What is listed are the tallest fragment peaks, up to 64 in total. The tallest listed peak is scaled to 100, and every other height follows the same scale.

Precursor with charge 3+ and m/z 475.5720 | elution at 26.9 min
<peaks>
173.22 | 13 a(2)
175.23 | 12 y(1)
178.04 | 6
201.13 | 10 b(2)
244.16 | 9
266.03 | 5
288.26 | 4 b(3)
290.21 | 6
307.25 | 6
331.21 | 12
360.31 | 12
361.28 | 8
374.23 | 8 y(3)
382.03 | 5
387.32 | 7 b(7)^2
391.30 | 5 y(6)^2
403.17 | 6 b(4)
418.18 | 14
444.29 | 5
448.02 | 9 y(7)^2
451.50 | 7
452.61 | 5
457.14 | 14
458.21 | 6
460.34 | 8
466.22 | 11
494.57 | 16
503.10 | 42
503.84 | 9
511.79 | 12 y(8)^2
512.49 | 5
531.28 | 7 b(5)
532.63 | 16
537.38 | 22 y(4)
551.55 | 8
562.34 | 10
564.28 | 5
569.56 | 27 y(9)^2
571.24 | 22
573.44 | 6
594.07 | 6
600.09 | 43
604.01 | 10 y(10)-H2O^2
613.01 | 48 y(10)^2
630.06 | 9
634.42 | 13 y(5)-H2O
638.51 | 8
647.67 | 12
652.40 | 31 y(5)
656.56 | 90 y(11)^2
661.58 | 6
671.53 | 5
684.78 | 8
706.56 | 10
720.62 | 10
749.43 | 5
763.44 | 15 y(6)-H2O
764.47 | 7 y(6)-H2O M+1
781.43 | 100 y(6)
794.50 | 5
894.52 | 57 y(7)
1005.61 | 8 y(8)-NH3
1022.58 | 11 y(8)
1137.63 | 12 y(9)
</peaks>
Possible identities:
* ISSDQIEDYAKR - 0.99
PTMs: none
Formula: C60H97N17O23
Theoretical neutral mass: 1423.6943 Da
Precursor error: -0.1 ppm
Matched intensity: 57%
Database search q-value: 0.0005
Measured neutral mass: 1423.694 Da
Stretches of unproven order: A10-K11

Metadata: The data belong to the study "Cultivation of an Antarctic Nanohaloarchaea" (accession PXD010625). Sample details: run type: fraction series; organism: Candidatus Nanohaloarchaeum antarcticus with Halorubrum lacusprofundi (enrichment co-culture); material: cells (whole cell protein extract); extract: SDS-PAGE gel slice, in-gel trypsin digest; fraction: gel slice 175-315 kDa. Digestion enzyme: trypsin. The peptides were measured on Orbitrap Fusion Lumos. Fragment m/z values are accurate only to about 0.5.